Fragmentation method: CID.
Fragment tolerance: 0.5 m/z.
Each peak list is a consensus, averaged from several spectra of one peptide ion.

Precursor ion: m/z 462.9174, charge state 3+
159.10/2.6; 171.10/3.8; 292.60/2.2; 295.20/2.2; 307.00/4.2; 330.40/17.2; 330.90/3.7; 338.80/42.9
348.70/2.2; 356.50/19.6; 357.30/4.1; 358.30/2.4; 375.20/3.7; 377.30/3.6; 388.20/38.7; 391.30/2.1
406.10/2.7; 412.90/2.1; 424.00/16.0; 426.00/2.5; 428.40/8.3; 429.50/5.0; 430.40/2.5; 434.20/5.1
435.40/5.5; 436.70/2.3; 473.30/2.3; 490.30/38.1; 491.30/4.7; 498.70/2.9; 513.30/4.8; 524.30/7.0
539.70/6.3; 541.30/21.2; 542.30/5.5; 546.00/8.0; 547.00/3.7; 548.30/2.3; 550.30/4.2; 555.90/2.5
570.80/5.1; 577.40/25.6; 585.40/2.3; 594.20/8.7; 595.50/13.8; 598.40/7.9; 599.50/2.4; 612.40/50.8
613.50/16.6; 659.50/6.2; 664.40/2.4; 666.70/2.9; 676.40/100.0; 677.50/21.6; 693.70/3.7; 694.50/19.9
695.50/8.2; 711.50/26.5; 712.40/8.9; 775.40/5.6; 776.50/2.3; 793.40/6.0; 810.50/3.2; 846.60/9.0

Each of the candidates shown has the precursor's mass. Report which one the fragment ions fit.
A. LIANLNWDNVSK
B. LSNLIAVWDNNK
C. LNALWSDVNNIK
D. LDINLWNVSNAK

Option B.

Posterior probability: 99%
Annotated peaks:
y3: 375.20
y4: 490.30
y5: 676.40
y5²⁺: 338.80
y6: 775.40
y6²⁺: 388.20
y7: 846.60
y7²⁺: 424.00
y10²⁺: 594.20
b4: 428.40
b5: 541.30
b6: 612.40
b7: 711.50
b7²⁺: 356.50
y4-NH3: 473.30
b7-NH3: 694.50
immonium W: 159.10
y4 iso1: 491.30
b5 iso1: 542.30
b6 iso1: 613.50
y5 iso1: 677.50
b7-NH3 iso1: 695.50
b7 iso1: 712.40
y6 iso1: 776.50